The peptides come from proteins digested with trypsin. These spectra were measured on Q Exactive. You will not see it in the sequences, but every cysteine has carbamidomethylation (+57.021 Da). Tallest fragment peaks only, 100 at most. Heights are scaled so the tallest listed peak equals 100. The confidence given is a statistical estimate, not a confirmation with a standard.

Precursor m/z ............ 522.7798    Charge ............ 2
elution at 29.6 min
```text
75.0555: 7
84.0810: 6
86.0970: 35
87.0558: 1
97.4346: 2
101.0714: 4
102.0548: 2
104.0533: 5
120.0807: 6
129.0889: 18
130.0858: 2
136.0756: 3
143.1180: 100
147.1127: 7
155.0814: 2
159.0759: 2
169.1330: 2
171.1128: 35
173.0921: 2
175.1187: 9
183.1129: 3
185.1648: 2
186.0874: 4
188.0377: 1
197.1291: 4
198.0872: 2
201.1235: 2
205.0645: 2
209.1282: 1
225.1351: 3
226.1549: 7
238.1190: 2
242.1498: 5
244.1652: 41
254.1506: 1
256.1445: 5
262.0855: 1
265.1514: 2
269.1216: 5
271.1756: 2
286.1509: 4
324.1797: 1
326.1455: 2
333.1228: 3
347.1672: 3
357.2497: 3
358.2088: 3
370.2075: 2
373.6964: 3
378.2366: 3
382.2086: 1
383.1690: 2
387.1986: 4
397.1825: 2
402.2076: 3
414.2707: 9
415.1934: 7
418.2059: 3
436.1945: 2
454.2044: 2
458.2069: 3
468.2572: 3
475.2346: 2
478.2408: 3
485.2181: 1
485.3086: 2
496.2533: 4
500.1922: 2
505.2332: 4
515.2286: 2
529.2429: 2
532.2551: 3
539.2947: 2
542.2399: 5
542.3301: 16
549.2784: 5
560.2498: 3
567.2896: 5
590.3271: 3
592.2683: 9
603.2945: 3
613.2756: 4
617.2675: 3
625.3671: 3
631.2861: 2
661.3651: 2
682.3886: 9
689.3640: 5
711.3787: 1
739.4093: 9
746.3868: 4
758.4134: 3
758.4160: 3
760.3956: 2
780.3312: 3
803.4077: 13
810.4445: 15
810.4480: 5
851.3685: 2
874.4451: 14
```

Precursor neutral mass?
1043.545 Da = 2 × (m/z − 1.00728).

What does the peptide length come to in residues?
A total of 12 residues.

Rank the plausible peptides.
GIAGGM[Oxidation]GAGLPK
ID confidence: secure, 99%
Also possible: none in contention

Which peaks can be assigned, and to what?
84.0810 K-NH3 immonium
86.0970 L/I immonium
104.0533 M immonium
130.0858 y_1-NH3
143.1180 a_2
147.1127 y_1
171.1128 b_2
186.0874 int. AGG
205.0645 int. GM[Oxidation]
226.1549 y_2-H2O
242.1498 b_3
244.1652 y_2
262.0855 int. GGM[Oxidation]
333.1228 int. AGGM[Oxidation]
357.2497 y_3
370.2075 y_9-CH4SO^2+
373.6964 y_8^2+
402.2076 y_9^2+
414.2707 y_4
485.2181 b_6-H2O
485.3086 y_5
496.2533 b_7-CH4SO
532.2551 a_7
542.2399 b_7-H2O
542.3301 y_6
560.2498 b_7
567.2896 b_8-CH4SO
603.2945 a_8
613.2756 b_8-H2O
625.3671 y_7-CH4SO
631.2861 b_8
682.3886 y_8-CH4SO
689.3640 y_7
739.4093 y_9-CH4SO
746.3868 y_8
803.4077 y_9
810.4480 y_10-CH4SO
874.4451 y_10

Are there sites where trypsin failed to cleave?
Missed sites: 0.